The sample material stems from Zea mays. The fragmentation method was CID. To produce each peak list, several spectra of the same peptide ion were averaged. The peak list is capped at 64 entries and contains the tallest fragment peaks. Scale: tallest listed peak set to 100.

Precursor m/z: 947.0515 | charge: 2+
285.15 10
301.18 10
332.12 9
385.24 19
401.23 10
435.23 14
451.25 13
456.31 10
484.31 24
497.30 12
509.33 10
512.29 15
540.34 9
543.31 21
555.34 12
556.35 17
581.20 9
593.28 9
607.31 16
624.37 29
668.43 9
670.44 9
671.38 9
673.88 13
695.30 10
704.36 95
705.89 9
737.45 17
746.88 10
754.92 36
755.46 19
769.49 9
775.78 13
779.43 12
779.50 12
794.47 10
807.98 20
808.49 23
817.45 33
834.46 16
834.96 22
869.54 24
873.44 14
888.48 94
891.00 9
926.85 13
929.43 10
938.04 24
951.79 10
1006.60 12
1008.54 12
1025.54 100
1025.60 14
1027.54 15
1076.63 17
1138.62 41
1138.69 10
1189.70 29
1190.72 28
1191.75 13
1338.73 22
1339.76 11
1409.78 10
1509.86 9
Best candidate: LLSAVASLLHALPATRPY
Confidence: 0.99
PTMs: none; Elemental formula: C88H145N23O23; Theoretical neutral mass: 1892.0884 Da; Residues the ladder does not order: L1-A4, S7-L8, A14-T15, P17-Y18
Labelled peaks: 435.23 -> y3; 607.31 -> y5; 704.36 -> y6; 817.45 -> y7; 888.48 -> y8; 1025.54 -> y9; 1138.62 -> y10; 1338.73 -> y12; 1409.78 -> y13; 754.92 -> y14++; 385.24 -> b4; 484.31 -> b5; 555.34 -> b6; 755.46 -> b8; 1076.63 -> b11; 1189.70 -> b12; 807.98 -> b16++; 1008.54 -> y9-NH3; 624.37 -> b7-H2O; 737.45 -> b8-H2O; 1339.76 -> b14-H2O; 456.31 -> a5; 938.04 -> parent-H2O++; 808.49 -> b16++ 13C; 1190.72 -> b12 13C